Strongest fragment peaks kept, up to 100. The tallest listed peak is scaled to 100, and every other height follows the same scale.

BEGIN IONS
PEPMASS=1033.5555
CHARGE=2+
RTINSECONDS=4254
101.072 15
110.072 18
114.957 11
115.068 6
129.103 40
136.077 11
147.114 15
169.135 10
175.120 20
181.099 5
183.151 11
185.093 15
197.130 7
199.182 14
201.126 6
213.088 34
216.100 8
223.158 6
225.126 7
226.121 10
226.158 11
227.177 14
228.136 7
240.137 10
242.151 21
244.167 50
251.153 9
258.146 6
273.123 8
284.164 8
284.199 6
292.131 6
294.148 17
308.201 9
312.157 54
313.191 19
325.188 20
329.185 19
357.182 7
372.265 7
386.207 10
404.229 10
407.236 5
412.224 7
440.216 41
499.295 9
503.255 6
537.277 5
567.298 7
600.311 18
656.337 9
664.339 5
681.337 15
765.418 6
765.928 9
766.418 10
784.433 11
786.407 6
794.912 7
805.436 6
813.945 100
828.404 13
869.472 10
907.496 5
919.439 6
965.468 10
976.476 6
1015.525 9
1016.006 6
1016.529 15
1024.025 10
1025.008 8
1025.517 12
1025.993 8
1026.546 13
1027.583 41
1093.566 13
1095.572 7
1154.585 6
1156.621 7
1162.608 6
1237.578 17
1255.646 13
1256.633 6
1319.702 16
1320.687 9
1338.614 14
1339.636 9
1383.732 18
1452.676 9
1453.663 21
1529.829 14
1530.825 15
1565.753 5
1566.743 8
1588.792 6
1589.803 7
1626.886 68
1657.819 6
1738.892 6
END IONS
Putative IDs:
#1 DPVQPPIYEPQTSIEKPK [90%]
Mods: none; Molecular formula: C94H148N22O30; Precursor mass error: +11.3 ppm; Intensity explained: 47%; Bonds covered: 10 of 17; Protein: Mdg1p (MDG1, A0A1D8PFV7); Precursor neutral mass: 2065.096 Da
Assignments: y(1) at 147.114, y(2) at 244.167, y(3) at 372.265, y(9) at 1027.583, y(10) at 1156.621, y(11) at 1319.702, y(13) at 1529.829, y(13)^2 at 765.418, y(14) at 1626.886, y(14)^2 at 813.945, b(2) at 213.088, b(3) at 312.157, b(4) at 440.216, y(1)-18 at 129.103, y(2)-18 at 226.158, y(14)-17^2 at 805.436, b(3)-18 at 294.148, a(2) at 185.093, a(3) at 284.164, a(4) at 412.224, int(PPI) at 308.201, int(PVQ) at 325.188, int(PIYE) at 503.255, imm. Q at 101.072, imm. Y at 136.077, y(13) isotope at 1530.825

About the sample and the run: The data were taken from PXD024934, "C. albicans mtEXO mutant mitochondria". Source organism: Candida albicans. Sample details: material: isolated mitochondria; extract: FASP trypsin digest. Digestion enzyme: trypsin. Spectra from LTQ Orbitrap Elite, fragmentation method HCD.